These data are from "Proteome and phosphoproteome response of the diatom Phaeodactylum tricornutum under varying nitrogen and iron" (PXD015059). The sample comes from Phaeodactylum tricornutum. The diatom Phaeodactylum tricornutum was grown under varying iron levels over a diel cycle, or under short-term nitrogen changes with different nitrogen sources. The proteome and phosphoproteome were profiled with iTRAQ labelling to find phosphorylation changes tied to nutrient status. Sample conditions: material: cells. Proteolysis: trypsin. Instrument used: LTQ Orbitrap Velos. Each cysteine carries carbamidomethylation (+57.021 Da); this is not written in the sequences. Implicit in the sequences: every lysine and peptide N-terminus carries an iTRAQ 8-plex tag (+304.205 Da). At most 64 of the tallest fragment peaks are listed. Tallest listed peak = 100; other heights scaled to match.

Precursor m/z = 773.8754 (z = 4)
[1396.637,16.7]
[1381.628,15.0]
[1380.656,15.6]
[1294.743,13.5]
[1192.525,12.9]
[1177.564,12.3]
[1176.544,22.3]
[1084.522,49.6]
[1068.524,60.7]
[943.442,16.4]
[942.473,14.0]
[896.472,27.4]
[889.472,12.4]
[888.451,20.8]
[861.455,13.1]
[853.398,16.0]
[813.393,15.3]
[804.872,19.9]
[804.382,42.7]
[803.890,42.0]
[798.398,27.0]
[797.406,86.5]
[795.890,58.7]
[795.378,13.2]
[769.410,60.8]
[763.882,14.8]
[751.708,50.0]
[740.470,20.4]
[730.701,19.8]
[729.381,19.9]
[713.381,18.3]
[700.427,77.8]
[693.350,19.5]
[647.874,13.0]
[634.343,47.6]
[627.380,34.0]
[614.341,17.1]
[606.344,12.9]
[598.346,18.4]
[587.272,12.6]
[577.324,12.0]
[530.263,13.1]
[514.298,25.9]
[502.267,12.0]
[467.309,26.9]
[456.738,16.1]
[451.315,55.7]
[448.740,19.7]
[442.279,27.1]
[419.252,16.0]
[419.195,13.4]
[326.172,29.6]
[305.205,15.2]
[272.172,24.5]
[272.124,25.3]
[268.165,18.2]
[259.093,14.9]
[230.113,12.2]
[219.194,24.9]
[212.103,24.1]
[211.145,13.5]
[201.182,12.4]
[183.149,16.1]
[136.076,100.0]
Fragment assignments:
mz,ion
136.076,Y immonium
268.165,PLG internal
272.124,VGD internal
326.172,DPL internal
419.252,b1
451.315,y1
502.267,PLGFS internal
577.324,b3
606.344,a4
614.341,y2
634.343,b4
729.381,y3
769.410,a5
795.378,y11-NH3²⁺
797.406,b5
803.890,y11²⁺
896.472,b6
1068.524,b8
1192.525,y7
1396.637,y9
Top candidate: NTGGYVGDVGFDPLGFSDNFDM(diox)K
Assignment confidence: high, 90%
Modifications: dioxidation on M22
Precursor mass error: +1.0 ppm
Bonds covered: 12 of 22
Species: Phaeodactylum tricornutum